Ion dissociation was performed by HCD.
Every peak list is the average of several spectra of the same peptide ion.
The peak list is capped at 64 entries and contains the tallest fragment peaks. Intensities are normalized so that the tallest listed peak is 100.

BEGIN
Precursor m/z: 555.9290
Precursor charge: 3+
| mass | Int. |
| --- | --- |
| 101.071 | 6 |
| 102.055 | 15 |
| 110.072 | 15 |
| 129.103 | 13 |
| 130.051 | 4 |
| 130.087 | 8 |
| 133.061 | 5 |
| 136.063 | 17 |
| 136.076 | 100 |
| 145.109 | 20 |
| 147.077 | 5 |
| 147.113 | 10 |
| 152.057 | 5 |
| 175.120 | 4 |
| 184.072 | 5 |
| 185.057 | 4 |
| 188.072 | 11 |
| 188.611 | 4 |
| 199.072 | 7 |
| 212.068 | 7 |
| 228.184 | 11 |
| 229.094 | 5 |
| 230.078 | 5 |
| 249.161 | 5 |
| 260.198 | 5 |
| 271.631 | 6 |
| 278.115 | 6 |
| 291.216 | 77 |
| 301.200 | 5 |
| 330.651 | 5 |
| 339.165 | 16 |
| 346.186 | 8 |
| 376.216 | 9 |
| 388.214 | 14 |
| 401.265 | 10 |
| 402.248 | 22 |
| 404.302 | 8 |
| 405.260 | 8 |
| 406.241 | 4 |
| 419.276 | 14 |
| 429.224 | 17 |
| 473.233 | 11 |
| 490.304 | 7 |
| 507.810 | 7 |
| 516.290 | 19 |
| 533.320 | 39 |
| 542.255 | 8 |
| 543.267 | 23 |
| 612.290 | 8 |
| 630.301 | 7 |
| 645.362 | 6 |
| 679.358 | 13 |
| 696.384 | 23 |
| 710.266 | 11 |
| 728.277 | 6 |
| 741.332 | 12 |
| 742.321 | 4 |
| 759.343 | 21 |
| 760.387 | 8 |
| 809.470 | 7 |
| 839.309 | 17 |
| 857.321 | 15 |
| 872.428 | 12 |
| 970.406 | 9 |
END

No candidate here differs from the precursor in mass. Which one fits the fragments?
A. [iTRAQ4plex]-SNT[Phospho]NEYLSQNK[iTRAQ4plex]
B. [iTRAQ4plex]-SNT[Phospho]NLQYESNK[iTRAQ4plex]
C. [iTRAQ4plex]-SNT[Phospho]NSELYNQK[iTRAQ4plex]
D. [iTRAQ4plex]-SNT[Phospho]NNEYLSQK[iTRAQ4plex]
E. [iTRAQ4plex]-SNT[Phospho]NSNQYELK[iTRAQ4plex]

C fits best. The number of matched b and y ions is 4 for A, 3 for B, 9 for C, 3 for D and 6 for E.

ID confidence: 90%
Also possible: [iTRAQ4plex]-S[Phospho]NTNSELYNQK[iTRAQ4plex] 5%
Marked peaks (top candidate):
291.22  y1
419.28  y2
533.32  y3
696.38  y4
809.47  y5
346.19  b2
728.28  b5
857.32  b6
970.41  b7
401.27  y2-H2O
402.25  y2-NH3
516.29  y3-NH3
679.36  y4-NH3
429.22  b3-H3PO4
543.27  b4-H3PO4
630.30  b5-H3PO4
710.27  b5-H2O
759.34  b6-H3PO4
839.31  b6-H2O
872.43  b7-H3PO4
278.12  internal YN
101.07  Imm-Q
102.06  Imm-E
136.08  Imm-Y
145.11  whole tag